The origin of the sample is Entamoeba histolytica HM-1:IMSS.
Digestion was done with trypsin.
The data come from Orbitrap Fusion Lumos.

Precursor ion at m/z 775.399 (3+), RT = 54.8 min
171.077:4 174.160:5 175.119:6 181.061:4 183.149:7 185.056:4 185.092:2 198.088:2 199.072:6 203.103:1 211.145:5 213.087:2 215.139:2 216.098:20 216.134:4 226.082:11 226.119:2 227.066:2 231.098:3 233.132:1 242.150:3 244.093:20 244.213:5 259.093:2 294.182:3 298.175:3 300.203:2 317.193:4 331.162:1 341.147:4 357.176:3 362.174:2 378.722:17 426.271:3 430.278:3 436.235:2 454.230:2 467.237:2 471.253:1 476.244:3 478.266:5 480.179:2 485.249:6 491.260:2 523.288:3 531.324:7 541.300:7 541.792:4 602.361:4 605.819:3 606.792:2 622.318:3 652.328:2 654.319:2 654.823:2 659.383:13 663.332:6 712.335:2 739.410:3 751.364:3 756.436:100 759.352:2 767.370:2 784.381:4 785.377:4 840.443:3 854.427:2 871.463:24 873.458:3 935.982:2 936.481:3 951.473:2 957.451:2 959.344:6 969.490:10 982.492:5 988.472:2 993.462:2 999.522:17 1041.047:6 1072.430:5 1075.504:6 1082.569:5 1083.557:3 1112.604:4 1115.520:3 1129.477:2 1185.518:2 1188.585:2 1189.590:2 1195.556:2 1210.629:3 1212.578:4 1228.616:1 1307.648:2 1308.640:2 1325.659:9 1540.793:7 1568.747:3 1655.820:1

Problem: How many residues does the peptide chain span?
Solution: A total of 22 residues.

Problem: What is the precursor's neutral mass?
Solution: Multiplying (m/z − 1.00728) by 3 gives a neutral mass of 2323.175 Da.

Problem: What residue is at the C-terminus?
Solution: Arginine (R)

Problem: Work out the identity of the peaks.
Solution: 175.119 y1 | 183.149 int. PL-CO | 185.092 int. DP-CO | 203.103 int. TT | 211.145 int. PL | 213.087 int. DP | 215.139 int. TI | 216.098 a2 | 216.134 int. SK | 226.082 b2-H2O | 226.119 int. PGA | 227.066 b2-NH3 | 231.098 int. TE | 242.150 int. LQ | 244.093 b2 | 298.175 int. PLS | 317.193 y3 | 331.162 int. SKD | 341.147 b3 | 357.176 int. LQD | 378.722 y8 2+ | 426.271 int. PLSK | 430.278 y4 | 436.235 y9 2+ | 454.230 b4 | 491.260 y10-H2O 2+ | 531.324 y5 | 541.300 int. PLSKD | 602.361 y6 | 606.792 b11 2+ | 652.328 b6-NH3 | 654.823 b12-NH3 2+ | 659.383 y7 | 663.332 b12 2+ | 739.410 y8-NH3 | 756.436 y8 | 784.381 b7 | 871.463 y9 | 935.982 y18 2+ | 936.481 y18 2+ iso1 | 982.492 b9 | 999.522 y10 | 1041.047 y20 2+ | 1112.604 y11 | 1195.556 b11-NH3 | 1212.578 b11 | 1307.648 b12-H2O | 1308.640 b12-NH3 | 1325.659 b12 | 1540.793 y15 | 1568.747 b14 | 1655.820 y16

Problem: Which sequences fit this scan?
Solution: NEPLSKDPTTELQDPGATIAAR (99%)

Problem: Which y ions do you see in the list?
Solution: y1, y3, y4, y5, y6, y7, y8, y9, y10, y11, y15, y16, y18 and y20.

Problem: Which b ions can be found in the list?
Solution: b2, b3, b4, b7, b9, b11, b12 and b14.